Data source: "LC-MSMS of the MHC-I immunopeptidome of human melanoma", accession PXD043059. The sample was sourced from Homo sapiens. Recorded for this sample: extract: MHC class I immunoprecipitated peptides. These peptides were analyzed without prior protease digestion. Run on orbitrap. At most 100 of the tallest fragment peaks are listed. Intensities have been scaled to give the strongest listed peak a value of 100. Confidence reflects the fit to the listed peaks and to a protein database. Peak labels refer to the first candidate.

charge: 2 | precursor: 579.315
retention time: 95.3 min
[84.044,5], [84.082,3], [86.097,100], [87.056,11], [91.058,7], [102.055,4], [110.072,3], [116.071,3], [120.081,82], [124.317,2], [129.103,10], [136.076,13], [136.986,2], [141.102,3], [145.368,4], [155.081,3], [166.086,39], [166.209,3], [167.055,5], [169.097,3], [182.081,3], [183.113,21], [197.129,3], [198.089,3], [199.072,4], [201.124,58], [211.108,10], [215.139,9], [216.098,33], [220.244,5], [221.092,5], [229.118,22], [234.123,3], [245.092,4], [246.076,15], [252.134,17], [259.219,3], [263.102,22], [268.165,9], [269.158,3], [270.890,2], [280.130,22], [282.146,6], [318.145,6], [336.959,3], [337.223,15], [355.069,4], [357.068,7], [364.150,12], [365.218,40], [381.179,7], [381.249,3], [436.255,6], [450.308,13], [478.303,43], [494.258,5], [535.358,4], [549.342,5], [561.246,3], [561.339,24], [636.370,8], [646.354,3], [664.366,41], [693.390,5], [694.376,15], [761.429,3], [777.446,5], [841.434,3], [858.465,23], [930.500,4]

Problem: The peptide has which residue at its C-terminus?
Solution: Phenylalanine [F].

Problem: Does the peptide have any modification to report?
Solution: No modifications to list.

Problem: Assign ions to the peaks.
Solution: 84.044 immonium E-H2O, 86.097 immonium L/I, 87.056 immonium N, 102.055 a1, 120.081 immonium F, 141.102 internal-AP-CO, 155.081 internal-PG, 166.086 y1, 169.097 internal-AP, 197.129 internal-IT-H2O, 198.089 internal-TN-H2O, 201.124 a2, 211.108 b2-H2O, 215.139 internal-IT, 216.098 internal-TN, 229.118 b2, 252.134 internal-PPG, 263.102 y2-NH3, 268.165 internal-VAP, 280.130 y2, 282.146 b3-H2O, 364.150 y3-NH3, 365.218 internal-VAPP, 381.179 y3, 381.249 internal-PGLI, 478.303 internal-PPGLI, 494.258 b5, 636.370 a7, 646.354 b7-H2O, 664.366 b7, 761.429 y7, 777.446 b8, 841.434 y8-NH3, 858.465 y8

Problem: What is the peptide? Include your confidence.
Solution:
* EVAPPGLITNF | 99%

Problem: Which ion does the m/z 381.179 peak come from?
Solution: At m/z 381.179: y3, corresponding to the last 3 residues (TNF), charge 1+.

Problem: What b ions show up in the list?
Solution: b2, b5, b7 and b8.